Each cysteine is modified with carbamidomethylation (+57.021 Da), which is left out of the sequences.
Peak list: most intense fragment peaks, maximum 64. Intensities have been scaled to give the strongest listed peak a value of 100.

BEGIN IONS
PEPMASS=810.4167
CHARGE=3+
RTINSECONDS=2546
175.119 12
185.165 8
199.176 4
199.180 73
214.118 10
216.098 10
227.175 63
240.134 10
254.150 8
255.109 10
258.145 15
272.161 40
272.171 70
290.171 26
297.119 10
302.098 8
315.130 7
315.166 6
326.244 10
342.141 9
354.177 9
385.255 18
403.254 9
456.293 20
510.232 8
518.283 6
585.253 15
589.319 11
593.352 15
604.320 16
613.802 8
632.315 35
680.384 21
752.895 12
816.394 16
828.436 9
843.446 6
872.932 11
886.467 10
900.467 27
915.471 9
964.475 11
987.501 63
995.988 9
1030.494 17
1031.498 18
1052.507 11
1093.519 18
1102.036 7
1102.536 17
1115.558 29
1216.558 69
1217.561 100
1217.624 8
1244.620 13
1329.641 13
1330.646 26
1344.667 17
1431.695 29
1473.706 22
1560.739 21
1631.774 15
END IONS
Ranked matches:
  LLVNTGSLAESTQQSGYSHAIPR: secure, 99%
Precursor mass error: -2.6 ppm | Share of listed intensity explained: 57% | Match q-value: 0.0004 | Species: Escherichia coli | Observed mass: 2428.228 Da
Fragment ions: y1 (175.119), a2 (199.180), int(VN) (214.118), int(NT) (216.098), b2 (227.175), int(GSL-H2O) (240.134), int(SLA-H2O) (254.150), int(GSL) (258.145), int(SLA) (272.161), y2 (272.171), int(VNT) (315.166), b3 (326.244), y3 (385.255), y4 (456.293), y5 (593.352), y11-NH3^2 (613.802), y6 (680.384), y15^2 (816.394), y7 (843.446), y16^2 (872.932), y8 (900.467), y9 (987.501), y20^2 (1052.507), y21-NH3^2 (1093.519), y21^2 (1102.036), y21^2 13C (1102.536), y10 (1115.558), y12 (1344.667), y13 (1431.695), y14 (1560.739), y15 (1631.774)

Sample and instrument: The biological material was derived from Escherichia coli. Conditions of this sample: run type: fraction series; strain: K12; material: affinity pull-down eluate from cell lysate; genotype: SPA-tagged yacL; treatment: anti-FLAG pull-down, bait YacL; extract: sulfo-SDA crosslinked tryptic peptides, peptide size exclusion fraction; fraction: SEC fraction 09. Digestion enzyme: trypsin. Analysis was carried out on Orbitrap Fusion Lumos.